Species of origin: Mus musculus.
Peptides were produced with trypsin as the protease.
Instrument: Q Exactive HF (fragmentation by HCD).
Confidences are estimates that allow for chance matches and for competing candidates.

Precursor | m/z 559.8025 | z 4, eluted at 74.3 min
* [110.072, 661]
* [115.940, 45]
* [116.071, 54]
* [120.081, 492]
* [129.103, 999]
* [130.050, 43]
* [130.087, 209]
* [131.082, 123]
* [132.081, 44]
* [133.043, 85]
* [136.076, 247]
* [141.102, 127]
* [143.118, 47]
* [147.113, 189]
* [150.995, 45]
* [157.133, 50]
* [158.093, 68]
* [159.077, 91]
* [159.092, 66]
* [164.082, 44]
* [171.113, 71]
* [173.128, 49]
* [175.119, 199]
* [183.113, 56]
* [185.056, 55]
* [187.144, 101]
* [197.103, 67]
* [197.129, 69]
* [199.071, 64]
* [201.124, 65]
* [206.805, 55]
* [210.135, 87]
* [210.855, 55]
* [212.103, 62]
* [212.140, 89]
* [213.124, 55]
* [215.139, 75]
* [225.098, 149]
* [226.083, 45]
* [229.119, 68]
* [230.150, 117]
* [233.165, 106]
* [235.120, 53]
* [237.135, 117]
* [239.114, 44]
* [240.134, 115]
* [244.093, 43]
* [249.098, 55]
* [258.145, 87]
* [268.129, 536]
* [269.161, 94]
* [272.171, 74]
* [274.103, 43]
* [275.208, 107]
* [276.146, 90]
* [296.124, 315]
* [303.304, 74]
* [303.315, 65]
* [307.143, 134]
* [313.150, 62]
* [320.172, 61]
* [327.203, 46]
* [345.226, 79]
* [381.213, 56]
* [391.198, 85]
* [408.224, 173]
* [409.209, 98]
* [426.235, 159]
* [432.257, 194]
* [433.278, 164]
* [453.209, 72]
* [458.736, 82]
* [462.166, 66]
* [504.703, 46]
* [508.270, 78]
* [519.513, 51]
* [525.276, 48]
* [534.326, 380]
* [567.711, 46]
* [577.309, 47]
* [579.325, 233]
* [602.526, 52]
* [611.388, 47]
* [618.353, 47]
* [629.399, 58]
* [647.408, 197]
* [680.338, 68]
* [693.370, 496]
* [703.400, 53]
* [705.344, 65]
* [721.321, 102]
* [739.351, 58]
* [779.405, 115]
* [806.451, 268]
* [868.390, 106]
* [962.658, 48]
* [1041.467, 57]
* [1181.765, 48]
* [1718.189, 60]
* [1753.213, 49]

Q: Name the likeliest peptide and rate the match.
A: HSVEVQVHVMSENILTGTKK
Posterior probability: 99%
Alternatives: nothing close

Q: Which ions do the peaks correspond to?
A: 129.103 y1-H2O, 110.072 imm H, 534.326 y5, 130.087 y1-NH3, 647.408 y6, 147.113 y1, 433.278 y4, 225.098 b2, 779.405 b7, 275.208 y2, 458.736 b8²⁺, 508.270 b9²⁺, 453.209 b4, 680.338 b6, 197.103 a2, 462.166 internal MSEN, 629.399 y6-H2O, 327.203 internal VQV

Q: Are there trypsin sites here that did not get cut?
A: The count is 1, after K19.

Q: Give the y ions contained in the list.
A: y1, y2, y4, y5 and y6.

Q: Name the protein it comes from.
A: Cytosolic acyl coenzyme A thioester hydrolase (Acot7, Q91V12), residues 135 to 154.

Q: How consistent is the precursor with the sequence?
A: Using the theoretical m/z of 559.7993, one obtains an error of +5.7 ppm.